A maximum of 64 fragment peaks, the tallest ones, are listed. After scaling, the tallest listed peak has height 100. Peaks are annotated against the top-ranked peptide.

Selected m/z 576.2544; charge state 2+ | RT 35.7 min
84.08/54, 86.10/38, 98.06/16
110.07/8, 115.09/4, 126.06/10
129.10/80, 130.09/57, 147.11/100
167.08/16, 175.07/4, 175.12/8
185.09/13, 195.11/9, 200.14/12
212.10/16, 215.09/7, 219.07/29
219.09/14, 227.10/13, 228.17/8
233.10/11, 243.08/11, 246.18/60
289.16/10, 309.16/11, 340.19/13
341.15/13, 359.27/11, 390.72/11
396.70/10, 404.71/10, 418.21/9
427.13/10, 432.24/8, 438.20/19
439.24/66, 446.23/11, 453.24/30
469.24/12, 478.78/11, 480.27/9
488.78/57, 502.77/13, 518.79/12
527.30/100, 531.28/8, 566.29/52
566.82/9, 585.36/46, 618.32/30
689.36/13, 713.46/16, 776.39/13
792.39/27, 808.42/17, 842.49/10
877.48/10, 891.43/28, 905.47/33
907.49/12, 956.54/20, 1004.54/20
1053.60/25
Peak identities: 86.10 imm L/I | 175.12 y1+ | 233.10 a2+ | 243.08 b2-H2O+ | 289.16 y2+ | 418.21 y3+ | 531.28 y4+ | 618.32 y5+ | 689.36 y6+ | 776.39 y7+
Assignment: EMDSASIENR (fairly confident, 90%)
Theoretical neutral mass: 1150.4925 Da
Error: +1.6 ppm
Share of listed intensity explained: 10%
Backbone bonds with an ion: 7 of 9
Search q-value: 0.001
Observed mass: 1150.494 Da
Order taken from the database: E1-D3

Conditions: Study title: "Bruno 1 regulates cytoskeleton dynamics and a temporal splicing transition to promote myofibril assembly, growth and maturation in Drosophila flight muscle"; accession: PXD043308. The sample derives from Drosophila melanogaster. Recorded for this sample: material: flight muscle. Protease for the digest: trypsin. Instrument: Q Exactive HF (fragmentation by HCD).